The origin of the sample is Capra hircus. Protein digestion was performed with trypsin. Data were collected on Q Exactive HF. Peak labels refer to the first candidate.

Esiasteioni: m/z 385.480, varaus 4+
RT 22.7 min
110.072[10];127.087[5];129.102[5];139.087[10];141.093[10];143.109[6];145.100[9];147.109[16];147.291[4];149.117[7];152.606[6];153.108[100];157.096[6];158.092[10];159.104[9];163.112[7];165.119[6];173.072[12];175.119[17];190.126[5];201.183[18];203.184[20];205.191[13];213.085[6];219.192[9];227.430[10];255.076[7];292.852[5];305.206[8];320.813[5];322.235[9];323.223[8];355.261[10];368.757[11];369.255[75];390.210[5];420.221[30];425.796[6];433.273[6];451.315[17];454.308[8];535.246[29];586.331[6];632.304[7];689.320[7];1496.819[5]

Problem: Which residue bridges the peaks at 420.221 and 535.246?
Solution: The gap comes to 115.025. The residue that fits is aspartate (D), residue mass 115.027.

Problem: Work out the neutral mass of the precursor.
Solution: 1537.891 Da, i.e. (m/z − 1.00728) × 4.

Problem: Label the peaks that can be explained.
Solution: y1 +R = 175.119 | y4 +SSA = 420.221 | y5 +D = 535.246 | y6 +P = 632.304 | y7 +G = 689.320 | b1++ +[iTRAQ8plex]-K[iTRAQ8plex] = 369.255 | b2++ +L = 425.796 | b3++ +G = 454.308 | y1-NH3 = 158.092

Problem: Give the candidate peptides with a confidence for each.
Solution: [iTRAQ8plex]-K[iTRAQ8plex]LGPDSSAR
Certainty: near certain

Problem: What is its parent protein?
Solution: E3 ubiquitin-protein ligase (A0A8C2PGN4), residues 1463 to 1471; number of other genes with the same peptide: 1.

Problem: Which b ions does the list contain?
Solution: b1, b2 and b3.

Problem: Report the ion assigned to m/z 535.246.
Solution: The peak at m/z 535.246 is assigned to y5, which represents the last 5 residues (DSSAR), charge 1+.

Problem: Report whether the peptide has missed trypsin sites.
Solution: Cleavage was missed after K1, for a total of 1.